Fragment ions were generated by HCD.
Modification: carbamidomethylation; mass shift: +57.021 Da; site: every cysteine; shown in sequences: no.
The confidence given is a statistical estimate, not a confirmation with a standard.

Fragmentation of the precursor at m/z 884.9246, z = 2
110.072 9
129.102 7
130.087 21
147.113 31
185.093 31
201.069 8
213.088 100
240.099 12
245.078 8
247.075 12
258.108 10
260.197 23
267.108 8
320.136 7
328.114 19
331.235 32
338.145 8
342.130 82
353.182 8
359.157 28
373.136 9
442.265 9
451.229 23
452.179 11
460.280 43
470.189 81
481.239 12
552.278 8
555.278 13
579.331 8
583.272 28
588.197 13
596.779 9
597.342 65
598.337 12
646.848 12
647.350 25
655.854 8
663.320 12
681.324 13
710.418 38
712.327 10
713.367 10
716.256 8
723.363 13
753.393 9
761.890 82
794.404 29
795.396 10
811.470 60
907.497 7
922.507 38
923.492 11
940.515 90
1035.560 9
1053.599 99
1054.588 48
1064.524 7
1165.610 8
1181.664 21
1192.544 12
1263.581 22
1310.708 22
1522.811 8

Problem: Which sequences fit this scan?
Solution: MDPDEQLETLHEALK (prob. 99%)

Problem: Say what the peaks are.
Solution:
mz,ion
147.11,y1
260.20,y2
331.24,y3
460.28,y4
597.34,y5
710.42,y6
811.47,y7
940.52,y8
1053.60,y9
1181.66,y10
1310.71,y11
655.85,y11++
713.37,y12++
761.89,y13++
247.08,b2
588.20,b5
716.26,b6
129.10,y1-H2O
130.09,y1-NH3
442.27,y4-H2O
579.33,y5-H2O
922.51,y8-H2O
923.49,y8-NH3
646.85,y11-H2O++
647.35,y11-NH3++
185.09,internal DP-CO
213.09,internal DP
240.10,internal EQ-H2O
245.08,internal DE
258.11,internal EQ
267.11,internal HE
320.14,internal HEA-H2O
328.11,internal DPD
338.15,internal HEA
342.13,internal PDE
373.14,internal DEQ
451.23,internal LHEA
470.19,internal PDEQ
481.24,internal ETLH
583.27,internal PDEQL
110.07,imm(H)

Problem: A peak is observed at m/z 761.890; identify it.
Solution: Peak m/z 761.890 -> y13++: the last 13 residues (PDEQLETLHEALK), charge 2+.

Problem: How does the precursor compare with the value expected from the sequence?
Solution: The computed m/z is 884.9247; the error is therefore -0.2 ppm.